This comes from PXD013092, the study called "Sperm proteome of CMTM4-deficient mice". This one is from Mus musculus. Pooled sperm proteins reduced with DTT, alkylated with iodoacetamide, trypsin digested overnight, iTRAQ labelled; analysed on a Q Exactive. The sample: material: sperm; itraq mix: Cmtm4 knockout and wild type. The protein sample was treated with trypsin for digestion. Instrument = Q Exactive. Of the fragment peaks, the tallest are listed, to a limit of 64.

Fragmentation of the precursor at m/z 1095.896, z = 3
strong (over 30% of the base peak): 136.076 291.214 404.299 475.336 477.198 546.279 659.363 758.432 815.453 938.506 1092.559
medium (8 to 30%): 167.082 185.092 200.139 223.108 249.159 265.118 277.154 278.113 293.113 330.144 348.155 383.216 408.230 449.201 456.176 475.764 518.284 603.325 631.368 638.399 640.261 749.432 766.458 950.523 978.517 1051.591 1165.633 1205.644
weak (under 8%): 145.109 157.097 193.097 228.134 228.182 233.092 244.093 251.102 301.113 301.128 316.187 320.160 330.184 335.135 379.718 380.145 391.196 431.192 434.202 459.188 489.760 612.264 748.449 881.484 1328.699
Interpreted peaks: 546.279 b3+, 659.363 b4+, 136.076 immonium Y, 291.214 y1+, 404.299 y2+, 758.432 b5+, 1092.559 b8+, 475.336 y3+, 477.198 internal-PSYE, 938.506 y7+, 815.453 b6+, 383.216 b2+, 1205.644 b9+, 518.284 a3+, 638.399 y4+, 293.113 internal-YE, 766.458 y5+, 330.144 internal-PSY-H2O, 749.432 y5-NH3+, 603.325 b9++, 978.517 b7+, 278.113 internal-YN, 348.155 internal-PSY, 185.092 internal-PS, 631.368 a4+, 1051.591 y8+, 167.082 internal-PS-H2O, 408.230 b6++, 249.159 internal-YI-CO, 640.261 internal-PSYEY, 1165.633 y9+, 950.523 a7+, 277.154 internal-YI, 456.176 internal-YEY, 265.118 internal-YE-CO, 200.139 internal-NL-CO, 223.108 internal-SY-CO, 145.109 intact tag, 881.484 y6+, 157.097 internal-VG, 335.135 internal-GYN, 233.092 internal-SY-H2O, 228.134 internal-NL, 320.160 internal-VGY, 301.113 internal-GDQ, 380.145 internal-SYE, 330.184 b4++, 244.093 internal-DQ, 1328.699 y10+, 251.102 internal-SY, 391.196 internal-YNL, 489.760 b7++, 379.718 b5++, 434.202 internal-VGYN, 301.128 internal-HY
Proposed sequence: (itraq4)-THYIVGYNLPSYEYLYNLGDQYALK(itraq4) [0.99]
Chemical formula: C150[13C]6H225N33[15N]2O43
Calculated monoisotopic mass: 3284.6638 Da
Share of listed intensity explained: 95%
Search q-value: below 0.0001
Source protein: Dolichyl-diphosphooligosaccharide--protein glycosyltransferase subunit 1 (Rpn1, Q91YQ5)
Protein's organism: Mus musculus
Observed mass: 3284.666 Da
Order not shown by the fragments: T1-H2, P10-L15